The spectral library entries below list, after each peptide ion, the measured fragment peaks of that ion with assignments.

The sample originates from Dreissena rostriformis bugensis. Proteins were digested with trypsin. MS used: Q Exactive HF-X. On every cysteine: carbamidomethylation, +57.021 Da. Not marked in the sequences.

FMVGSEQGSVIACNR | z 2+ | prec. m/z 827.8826
110.071	23	?
120.081	34	Imm-F
129.102	47	?
136.075	16	?
147.112	16	?
175.119	32	y1
203.118	53	?
210.025	11	?
251.121	100	a2
279.116	87	b2
349.190	9	?
355.161	19	?
402.161	9	internal GSEQ
410.251	8	?
449.191	30	y3
520.229	68	y4
633.311	56	y5
697.368	10	?
712.379	11	?
732.383	24	y6
795.061	24	?
795.395	21	?
795.736	16	?
801.066	10	?
819.409	31	y7
848.403	9	?
858.422	9	y8-H2O
876.430	94	y8
938.456	8	?
987.469	12	y9-NH3
992.501	8	?
1004.485	51	y9
1115.523	9	y10-H2O
1133.532	32	y10
1220.578	31	y11
1221.558	17	?
1259.585	11	y12-H2O
1260.560	11	y12-NH3
1277.592	82	y12
1376.648	42	y13
Confidence in the match: 99%

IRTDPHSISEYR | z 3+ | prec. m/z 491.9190
101.071	12	?
110.072	39	Imm-H
120.081	25	?
129.102	89	?
130.086	31	?
136.076	34	Imm-Y
147.113	60	?
166.061	13	?
175.119	28	y1
199.181	11	?
200.140	13	?
201.123	19	?
218.150	48	?
235.119	40	?
253.166	10	b2-NH3
254.125	19	?
271.151	20	?
338.182	17	y2
346.695	9	?
414.282	16	?
437.214	10	y7-H2O(2+)
446.218	17	y7(2+)
486.267	100	b4
509.263	9	?
554.255	13	y4
564.327	13	?
583.320	10	b5
620.297	9	?
633.349	23	?
651.357	65	?
667.340	16	y5
698.295	11	?
711.440	20	?
736.456	39	?
754.372	52	y6
764.444	37	?
807.486	23	?
826.347	10	?
835.479	31	?
853.494	9	?
Confidence in the match: 99%

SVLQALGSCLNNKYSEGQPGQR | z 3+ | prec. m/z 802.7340
101.071	23	Imm-Q
120.081	15	?
129.102	51	?
131.118	22	?
136.076	31	Imm-Y
147.112	21	?
159.113	77	a2
175.119	43	y1
187.107	77	b2
200.103	19	internal QA
204.133	21	?
215.139	16	?
242.150	71	internal LQ
300.192	25	b3
313.187	47	internal LQA
430.277	18	?
440.223	16	y4-NH3
457.251	100	y4
467.261	26	?
481.284	14	?
485.271	21	?
499.286	18	b5
598.358	15	?
642.333	47	y6
771.373	16	y7
858.404	75	y8
869.406	15	y15(2+)
889.394	19	y16-NH3(2+)
897.911	76	y16(2+)
946.439	14	?
954.453	58	y17(2+)
989.976	48	y18(2+)
1021.465	71	y9
1045.497	25	y19-NH3(2+)
1053.999	18	y19(2+)
1111.547	14	?
1149.551	21	y10
1263.602	16	y11
1291.619	15	?
1377.636	26	y12
Confidence in the match: 99%